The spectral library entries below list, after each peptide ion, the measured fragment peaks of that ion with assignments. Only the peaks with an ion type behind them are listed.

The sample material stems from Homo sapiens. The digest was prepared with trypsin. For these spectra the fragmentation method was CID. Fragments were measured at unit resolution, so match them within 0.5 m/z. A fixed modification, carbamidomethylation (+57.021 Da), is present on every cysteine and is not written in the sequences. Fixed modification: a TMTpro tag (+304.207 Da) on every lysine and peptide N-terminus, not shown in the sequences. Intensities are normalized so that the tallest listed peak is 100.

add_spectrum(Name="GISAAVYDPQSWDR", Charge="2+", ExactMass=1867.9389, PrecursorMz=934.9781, data=[(788.57, 100, "y6"), (1081.85, 87, "b8"), (803.68, 11, "b6"), (789.57, 10, "y6 iso1"), (704.58, 8, "b5"), (903.40, 7, "y7"), (1082.84, 7, "b8 iso1"), (966.77, 5, "b7"), (1695.20, 5, "b13"), (1394.93, 5, "y12"), (475.41, 5, "b2"), (1066.70, 4, "y8"), (1165.80, 4, "y9"), (633.52, 3, "b4"), (1307.83, 3, "y11"), (1236.83, 3, "y10"), (562.48, 2, "b3"), (770.50, 2, "y6-H2O"), (362.29, 2, "b1")])
Est. probability: 99%

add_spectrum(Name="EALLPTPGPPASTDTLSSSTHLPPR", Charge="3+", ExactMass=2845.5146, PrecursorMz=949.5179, data=[(1239.76, 100, "b22 2+"), (731.60, 98, "b4"), (929.63, 91, "b6"), (882.73, 75, "y17 2+"), (1058.82, 47, "y21 2+"), (369.25, 43, "y3"), (1183.42, 41, "b21 2+"), (959.77, 34, "y19 2+"), (618.51, 30, "b3"), (1083.83, 24, "b8"), (933.81, 23, "b16 2+"), (930.48, 22, "b6 iso1"), (1049.67, 21, "y21-H2O 2+"), (1195.76, 19, "y11"), (1115.43, 16, "y22 2+"), (981.57, 15, "y9"), (834.24, 14, "y16 2+"), (732.56, 13, "b4 iso1"), (482.32, 13, "y4"), (1084.92, 12, "b8 iso1"), (1498.99, 12, "y14"), (619.50, 11, "y5"), (1026.57, 11, "b7"), (807.62, 11, "y7"), (1411.89, 11, "y13")])
Est. probability: 99%

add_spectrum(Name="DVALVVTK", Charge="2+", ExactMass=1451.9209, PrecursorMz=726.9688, data=[(802.65, 100, "b5"), (552.50, 96, "y2"), (651.56, 94, "y3"), (703.61, 78, "b4"), (901.78, 71, "b6"), (420.33, 63, "b1"), (590.47, 57, "b3"), (1033.92, 55, "y7"), (750.69, 51, "y4"), (451.45, 48, "y1"), (934.77, 48, "y6"), (863.83, 40, "y5"), (519.44, 29, "b2"), (1002.76, 24, "b7"), (718.10, 22, "precursor-H2O 2+"), (675.53, 10, "a4"), (491.47, 10, "a2"), (652.50, 8, "y3 iso1"), (1034.93, 8, "y7 iso1"), (774.67, 8, "a5"), (803.65, 8, "b5 iso1"), (902.66, 8, "b6 iso1"), (984.86, 6, "b7-H2O"), (562.35, 5, "a3"), (591.32, 5, "b3 iso1"), (553.59, 5, "y2 iso1"), (864.72, 4, "y5 iso1")])
Est. probability: 99%

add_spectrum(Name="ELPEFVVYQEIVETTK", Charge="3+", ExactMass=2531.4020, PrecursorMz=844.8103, data=[(1032.72, 100, "b15-H2O 2+"), (876.33, 68, "b12 2+"), (770.19, 58, "b10 2+"), (451.46, 56, "y1"), (826.81, 52, "b11 2+"), (552.52, 39, "y2"), (991.17, 34, "b14 2+"), (940.78, 25, "b13 2+"), (653.61, 24, "y3"), (982.37, 20, "b14-H2O 2+"), (782.68, 17, "y4"), (1118.89, 15, "b7"), (1019.82, 13, "b6"), (881.76, 12, "y5"), (560.02, 9, "b7 2+"), (764.59, 9, "y4-H2O"), (641.55, 8, "b8 2+"), (863.74, 6, "y5-H2O"), (1281.96, 6, "b8"), (617.57, 4, "y8-H2O 2+"), (553.40, 4, "y2 iso1"), (452.49, 4, "y1 iso1"), (976.87, 3, "y6-H2O"), (547.53, 3, "b2"), (654.61, 3, "y3 iso1"), (705.67, 3, "b9 2+"), (783.60, 3, "y4 iso1"), (1119.79, 3, "b7 iso1"), (920.76, 3, "b5"), (994.84, 2, "y6"), (1410.05, 2, "b9"), (1282.87, 2, "b8 iso1")])
Est. probability: 99%